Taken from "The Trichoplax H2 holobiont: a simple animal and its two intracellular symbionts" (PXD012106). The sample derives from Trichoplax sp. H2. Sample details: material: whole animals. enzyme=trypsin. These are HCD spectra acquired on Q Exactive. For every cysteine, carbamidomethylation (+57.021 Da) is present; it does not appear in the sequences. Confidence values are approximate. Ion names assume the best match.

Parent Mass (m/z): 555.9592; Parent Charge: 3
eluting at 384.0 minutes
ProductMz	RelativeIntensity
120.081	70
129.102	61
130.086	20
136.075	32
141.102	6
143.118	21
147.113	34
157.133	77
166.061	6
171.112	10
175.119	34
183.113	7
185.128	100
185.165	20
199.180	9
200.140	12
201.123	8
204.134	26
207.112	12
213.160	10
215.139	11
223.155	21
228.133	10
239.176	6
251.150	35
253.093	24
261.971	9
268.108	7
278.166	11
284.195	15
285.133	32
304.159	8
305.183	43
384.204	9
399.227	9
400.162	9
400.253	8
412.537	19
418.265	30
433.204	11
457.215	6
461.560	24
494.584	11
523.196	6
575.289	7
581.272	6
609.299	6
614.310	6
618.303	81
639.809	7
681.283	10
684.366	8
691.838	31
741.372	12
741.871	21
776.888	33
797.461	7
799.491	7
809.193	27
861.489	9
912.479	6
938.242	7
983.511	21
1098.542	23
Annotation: {"immonium F": 120.081, "y1-H2O": 129.102, "y1-NH3": 130.086, "internal AV-CO": 143.118, "y1": 147.113, "a2": 157.133, "internal AV": 171.112, "b2": 185.128, "y4-NH3^2": 201.123, "y2": 204.134, "internal LT": 215.139, "internal HL-CO": 223.155, "internal HL": 251.150, "internal HD": 253.093, "y5^2": 278.166, "b3": 284.195, "internal FH": 285.133, "y3": 305.183, "internal VFH": 384.204, "y7^2": 399.227, "internal FHD": 400.162, "y4-H2O": 400.253, "y4": 418.265, "y12^3": 461.560, "y13^3": 494.584, "y11-H2O^2": 609.299, "y11^2": 618.303, "y6": 684.366, "y12^2": 691.838, "y13^2": 741.372, "y13^2+i": 741.871, "y14^2": 776.888, "y7": 797.461, "y8": 912.479, "y9": 983.511, "y10": 1098.542}
What it could be:
- LAVFHDADLEHLTGK (99%)
Mods: none
Formula: C75H116N20O23
Calculated mass: 1664.8522 Da
Error: +2.1 ppm
Share of listed intensity explained: 75%
Bond coverage: 14 of 14
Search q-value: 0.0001
From protein: GP-PDE domain-containing protein (TRIADDRAFT_56748, B3RWH2)
Precursor neutral mass: 1664.856 Da
Residues whose order the peaks leave open: none